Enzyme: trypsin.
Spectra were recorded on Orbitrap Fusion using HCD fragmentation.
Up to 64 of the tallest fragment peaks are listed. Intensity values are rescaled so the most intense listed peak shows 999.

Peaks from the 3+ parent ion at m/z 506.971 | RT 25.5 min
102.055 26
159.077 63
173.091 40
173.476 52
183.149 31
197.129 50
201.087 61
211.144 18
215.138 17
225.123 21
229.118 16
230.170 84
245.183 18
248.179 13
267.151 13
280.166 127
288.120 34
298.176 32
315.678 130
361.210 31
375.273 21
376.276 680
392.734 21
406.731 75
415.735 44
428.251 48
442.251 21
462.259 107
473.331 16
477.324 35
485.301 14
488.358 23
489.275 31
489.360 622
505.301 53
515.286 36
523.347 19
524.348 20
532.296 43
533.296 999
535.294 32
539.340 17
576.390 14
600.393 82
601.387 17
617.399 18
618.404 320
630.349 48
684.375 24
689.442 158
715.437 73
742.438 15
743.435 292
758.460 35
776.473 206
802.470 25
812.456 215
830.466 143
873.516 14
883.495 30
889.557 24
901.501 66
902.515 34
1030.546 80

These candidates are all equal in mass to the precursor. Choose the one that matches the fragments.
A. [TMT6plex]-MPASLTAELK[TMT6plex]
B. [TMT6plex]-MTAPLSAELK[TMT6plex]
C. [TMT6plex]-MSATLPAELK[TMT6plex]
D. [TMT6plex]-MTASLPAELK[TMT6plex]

[TMT6plex]-MTAPLSAELK[TMT6plex], option B. Matched b and y ions stand at 9 for A, 15 for B, 9 for C and 11 for D.

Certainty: 99%
Annotated peaks:
immonium E	102.055
internal-SA	159.077
internal-TA	173.091
internal-PL-28	183.149
internal-AE	201.087
internal-PL	211.144
tag ion	230.170
y2^2+	245.183
internal-PLS-18	280.166
internal-SAE	288.120
internal-PLS	298.176
b1	361.210
y1	376.276
b2	462.259
y2	489.360
a3	505.301
b3-18	515.286
b3	533.296
y3-18	600.393
y3	618.404
b4	630.349
y4	689.442
a5	715.437
b5	743.435
y5-18	758.460
y5	776.473
a6	802.470
b6-18	812.456
b6	830.466
b7-18	883.495
y6	889.557
b7	901.501
b8	1030.546